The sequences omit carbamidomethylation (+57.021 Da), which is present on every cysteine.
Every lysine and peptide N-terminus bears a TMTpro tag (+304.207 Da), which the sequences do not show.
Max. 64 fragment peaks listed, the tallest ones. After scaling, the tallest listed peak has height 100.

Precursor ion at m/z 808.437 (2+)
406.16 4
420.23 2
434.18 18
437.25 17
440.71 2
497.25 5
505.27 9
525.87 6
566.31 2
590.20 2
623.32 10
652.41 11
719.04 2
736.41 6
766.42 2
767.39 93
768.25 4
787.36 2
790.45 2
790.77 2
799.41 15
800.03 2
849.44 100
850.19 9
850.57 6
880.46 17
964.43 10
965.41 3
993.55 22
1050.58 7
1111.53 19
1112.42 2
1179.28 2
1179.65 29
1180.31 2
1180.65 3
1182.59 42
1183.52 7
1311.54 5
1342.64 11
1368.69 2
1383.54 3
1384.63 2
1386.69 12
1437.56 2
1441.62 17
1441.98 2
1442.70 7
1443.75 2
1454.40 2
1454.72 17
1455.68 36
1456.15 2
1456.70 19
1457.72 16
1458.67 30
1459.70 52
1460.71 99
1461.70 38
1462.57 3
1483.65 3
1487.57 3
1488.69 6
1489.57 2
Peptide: EAFDLLGEYVR - 0.99
Monoisotopic mass: 1614.8578 Da
Matched intensity: 53%
From protein: Xylose isomerase (xylA, A0A291Q1V4)
Stretches of unproven order: none
Peak annotations:
406.16 → a1
420.23 → y3-NH3
434.18 → b1
437.25 → y3
505.27 → b2
566.31 → y4
623.32 → y5
652.41 → b3
736.41 → y6
767.39 → b4
768.25 → b4 isotope
799.41 → p-H2O^2+
849.44 → y7
880.46 → b5
964.43 → y8
965.41 → y8 isotope
993.55 → b6
1050.58 → b7
1111.53 → y9
1112.42 → y9 isotope
1179.65 → b8
1182.59 → y10
1183.52 → y10 isotope
1342.64 → b9
1441.62 → b10

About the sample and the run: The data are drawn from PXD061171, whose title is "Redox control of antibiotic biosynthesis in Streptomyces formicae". This sample is of Streptomyces formicae origin. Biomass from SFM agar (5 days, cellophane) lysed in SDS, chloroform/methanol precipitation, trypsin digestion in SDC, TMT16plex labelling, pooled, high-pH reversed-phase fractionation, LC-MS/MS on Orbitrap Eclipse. Recorded for this sample: material: whole-cell biomass; medium: SFM agar; time: 5 days growth. Proteins were cut into peptides with trypsin. Recorded with CID fragmentation (instrument: Orbitrap Eclipse). Expect fragment mass errors of up to 0.5 m/z.